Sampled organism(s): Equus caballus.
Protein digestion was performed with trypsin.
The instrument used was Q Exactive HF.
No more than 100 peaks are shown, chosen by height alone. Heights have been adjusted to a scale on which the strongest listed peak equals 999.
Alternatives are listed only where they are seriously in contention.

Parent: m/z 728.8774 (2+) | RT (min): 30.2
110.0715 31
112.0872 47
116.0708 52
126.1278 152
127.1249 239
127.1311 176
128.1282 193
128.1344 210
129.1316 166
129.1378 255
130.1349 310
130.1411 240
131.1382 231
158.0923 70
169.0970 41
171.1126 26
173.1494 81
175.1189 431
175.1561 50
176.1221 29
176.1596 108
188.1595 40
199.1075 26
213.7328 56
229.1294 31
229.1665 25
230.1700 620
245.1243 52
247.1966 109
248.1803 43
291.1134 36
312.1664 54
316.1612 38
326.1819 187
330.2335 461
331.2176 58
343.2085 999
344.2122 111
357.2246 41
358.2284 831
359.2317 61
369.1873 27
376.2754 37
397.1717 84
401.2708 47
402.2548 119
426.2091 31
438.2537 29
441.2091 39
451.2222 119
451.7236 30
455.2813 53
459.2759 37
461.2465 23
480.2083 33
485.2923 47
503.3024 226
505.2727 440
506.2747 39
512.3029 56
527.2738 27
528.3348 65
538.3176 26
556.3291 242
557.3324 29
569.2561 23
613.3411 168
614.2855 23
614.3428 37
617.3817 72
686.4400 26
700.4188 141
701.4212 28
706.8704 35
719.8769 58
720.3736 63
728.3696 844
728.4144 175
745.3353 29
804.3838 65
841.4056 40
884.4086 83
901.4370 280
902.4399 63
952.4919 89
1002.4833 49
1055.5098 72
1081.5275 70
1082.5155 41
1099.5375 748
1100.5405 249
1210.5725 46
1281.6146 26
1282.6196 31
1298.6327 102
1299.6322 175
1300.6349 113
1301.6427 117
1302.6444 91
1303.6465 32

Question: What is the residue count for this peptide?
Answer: Residues: 12.

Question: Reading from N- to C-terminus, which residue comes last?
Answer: Arginine, written R.

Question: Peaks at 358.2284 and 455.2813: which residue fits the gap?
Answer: Gap 97.0529: proline (P), residue mass 97.0528.

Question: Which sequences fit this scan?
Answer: {"[+229.1629]-QPTPPSDTAASR": "99%"}

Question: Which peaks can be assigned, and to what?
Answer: immonium R-NH3 = 112.0872, tag reporter = 126.1278, tag reporter = 127.1249, tag reporter = 127.1311, tag reporter = 128.1282, tag reporter = 128.1344, tag reporter = 129.1316, tag reporter = 129.1378, tag reporter = 130.1349, tag reporter = 130.1411, tag reporter = 131.1382, y1-NH3 = 158.0923, int(PT-CO) = 171.1126, y1 = 175.1189, y1 13C = 176.1221, int(PT) = 199.1075, cleaved tag = 230.1700, y2-NH3 = 245.1243, y3-NH3 = 316.1612, a1 = 330.2335, b1 = 358.2284, b1 13C = 359.2317, int(PPSD) = 397.1717, b2-NH3 = 438.2537, y9^2 = 451.2222, y9^2 13C = 451.7236, b2 = 455.2813, y5 = 505.2727, y5 13C = 506.2747, a3 = 528.3348, b3-H2O = 538.3176, b3 = 556.3291, b3 13C = 557.3324, int(PPSDTA) = 569.2561, precursor-H2O^2 = 719.8769, precursor-NH3^2 = 720.3736, y8 = 804.3838, y9-NH3 = 884.4086, y9 = 901.4370, y9 13C = 902.4399, b7 = 952.4919, y10 = 1002.4833, y11-H2O = 1081.5275, y11-NH3 = 1082.5155, y11 = 1099.5375, y11 13C = 1100.5405

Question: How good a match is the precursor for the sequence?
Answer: Computed m/z 728.8833, giving -8.1 ppm error.

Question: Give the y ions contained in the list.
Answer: y1, y5, y8, y9, y10 and y11.

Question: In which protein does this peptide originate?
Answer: Kinectin 1 (KTN1, F6X680), residues 151 to 162.